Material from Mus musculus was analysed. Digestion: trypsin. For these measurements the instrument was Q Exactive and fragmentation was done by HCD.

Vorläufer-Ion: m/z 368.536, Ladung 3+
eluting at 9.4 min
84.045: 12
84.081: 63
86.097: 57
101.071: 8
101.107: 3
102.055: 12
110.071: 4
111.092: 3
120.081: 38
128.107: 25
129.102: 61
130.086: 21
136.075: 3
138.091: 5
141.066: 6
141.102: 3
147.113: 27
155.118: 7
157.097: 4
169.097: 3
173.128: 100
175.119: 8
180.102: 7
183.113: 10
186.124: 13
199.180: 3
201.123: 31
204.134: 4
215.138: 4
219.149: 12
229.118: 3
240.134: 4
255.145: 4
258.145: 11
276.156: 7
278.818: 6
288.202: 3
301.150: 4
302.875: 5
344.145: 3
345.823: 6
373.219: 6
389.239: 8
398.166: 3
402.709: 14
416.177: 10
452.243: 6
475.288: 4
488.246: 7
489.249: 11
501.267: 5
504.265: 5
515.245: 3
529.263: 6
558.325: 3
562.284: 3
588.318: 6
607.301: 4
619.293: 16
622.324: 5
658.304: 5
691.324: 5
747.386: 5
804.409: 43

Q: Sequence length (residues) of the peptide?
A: It has 9 residues.

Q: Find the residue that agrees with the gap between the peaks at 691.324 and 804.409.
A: Gap 113.085: leucine or isoleucine (L/I), residue mass 113.084.

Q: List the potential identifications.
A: VTVLDC[+57.0215]QLR (85%) / anything else (15%)

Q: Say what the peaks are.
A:
175.119: y1
288.202: y2
691.324: y5
804.409: y6
402.709: y6++
452.243: y7++
201.123: b2
183.113: b2-H2O
173.128: a2
84.045: imm(Q-NH3)
86.097: imm(L/I)
101.071: imm(Q)

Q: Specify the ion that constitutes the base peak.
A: That's a2 at m/z 173.128, in other words the first 2 residues (VT), charge 1+, minus CO.

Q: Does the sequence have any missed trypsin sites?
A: The peptide contains none.

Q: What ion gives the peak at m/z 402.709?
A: m/z: 402.709 | Ion: y6++ | Description: the last 6 residues (LDCQLR), charge 2+